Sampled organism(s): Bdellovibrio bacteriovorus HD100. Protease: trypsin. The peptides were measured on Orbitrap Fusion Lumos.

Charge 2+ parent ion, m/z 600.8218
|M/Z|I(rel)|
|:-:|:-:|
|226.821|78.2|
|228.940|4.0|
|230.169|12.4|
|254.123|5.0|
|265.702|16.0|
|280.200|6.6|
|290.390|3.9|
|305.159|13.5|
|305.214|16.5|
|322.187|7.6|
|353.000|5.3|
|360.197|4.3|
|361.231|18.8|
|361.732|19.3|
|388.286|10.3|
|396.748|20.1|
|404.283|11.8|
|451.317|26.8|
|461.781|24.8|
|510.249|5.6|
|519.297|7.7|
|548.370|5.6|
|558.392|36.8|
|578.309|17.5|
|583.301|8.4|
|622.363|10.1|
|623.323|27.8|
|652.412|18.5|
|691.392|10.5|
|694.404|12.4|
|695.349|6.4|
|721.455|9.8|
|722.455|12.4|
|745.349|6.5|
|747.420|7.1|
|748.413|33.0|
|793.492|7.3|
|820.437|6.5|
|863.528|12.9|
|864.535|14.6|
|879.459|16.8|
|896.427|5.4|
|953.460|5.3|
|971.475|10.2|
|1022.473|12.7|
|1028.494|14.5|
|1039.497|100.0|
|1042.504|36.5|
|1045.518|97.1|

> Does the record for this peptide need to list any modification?
Yes, the peptide bears a TMTpro tag on the N-terminus.

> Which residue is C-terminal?
The residue is arginine (R).

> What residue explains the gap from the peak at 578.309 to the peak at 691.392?
The gap equals 113.083 and corresponds to leucine or isoleucine (L/I), which has a residue mass of 113.084.

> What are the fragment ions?
y2 +FR at 322.187 | y4 +GM at 510.249 | b3 +(tmtpro)-GSE at 578.309 | b4 +L at 691.392 | b5 +G at 748.413 | b6 +M at 879.459 | y2-NH3 at 305.159 | intact tag at 305.214

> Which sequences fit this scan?
(tmtpro)-GSELGMFR
Probability: 95%

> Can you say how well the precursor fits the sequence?
Error -0.2 ppm vs. calculated m/z 600.8219.

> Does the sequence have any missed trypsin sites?
None were missed.

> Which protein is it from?
phosphatidylserine decarboxylase (psd, Q6MLZ2), residues 245 to 252.